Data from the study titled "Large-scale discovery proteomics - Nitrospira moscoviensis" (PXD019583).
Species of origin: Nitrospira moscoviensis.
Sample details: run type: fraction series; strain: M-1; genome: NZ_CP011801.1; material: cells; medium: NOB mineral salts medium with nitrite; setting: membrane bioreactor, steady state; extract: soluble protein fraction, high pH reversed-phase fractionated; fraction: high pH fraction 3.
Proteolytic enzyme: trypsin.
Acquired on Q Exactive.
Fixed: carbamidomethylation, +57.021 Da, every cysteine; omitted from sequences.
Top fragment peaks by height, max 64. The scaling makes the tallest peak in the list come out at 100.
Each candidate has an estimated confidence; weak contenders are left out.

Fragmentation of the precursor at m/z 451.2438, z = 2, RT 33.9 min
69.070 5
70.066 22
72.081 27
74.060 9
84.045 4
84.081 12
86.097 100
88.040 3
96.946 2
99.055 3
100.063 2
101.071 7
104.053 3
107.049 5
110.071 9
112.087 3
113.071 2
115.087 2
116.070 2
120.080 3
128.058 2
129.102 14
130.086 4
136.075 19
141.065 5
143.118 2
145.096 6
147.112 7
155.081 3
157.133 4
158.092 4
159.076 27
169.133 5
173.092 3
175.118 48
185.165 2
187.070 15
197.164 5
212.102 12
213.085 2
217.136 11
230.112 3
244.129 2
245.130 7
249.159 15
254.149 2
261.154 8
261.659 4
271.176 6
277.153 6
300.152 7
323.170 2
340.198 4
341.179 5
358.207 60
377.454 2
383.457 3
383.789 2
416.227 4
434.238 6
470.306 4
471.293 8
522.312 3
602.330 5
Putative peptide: DAIMIPNK
Estimated confidence: 99%
Modifications: none; Elemental formula: C39H68N10O12S; Theoretical neutral mass: 900.4739 Da; Precursor mass error: -0.9 ppm; Share of listed intensity explained: 57%; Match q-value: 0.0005; Species: Nitrospira moscoviensis; Measured neutral mass: 900.473 Da
Annotation: {"imm. P": 70.066, "imm. K-NH3": 84.081, "imm. L/I": 86.097, "a1+": 88.040, "imm. M": 104.053, "y1-H2O+": 129.102, "y1-NH3+": 130.086, "y1+": 147.112, "a2+": 159.076, "b2+": 187.070, "internal-PN": 212.102, "internal-IM-CO": 217.136, "y2-NH3+": 244.129, "internal-IM": 245.130, "y2+": 261.154, "b3+": 300.152, "y3-H2O+": 340.198, "y3-NH3+": 341.179, "y3+": 358.207, "y4+": 471.293, "y5+": 602.330}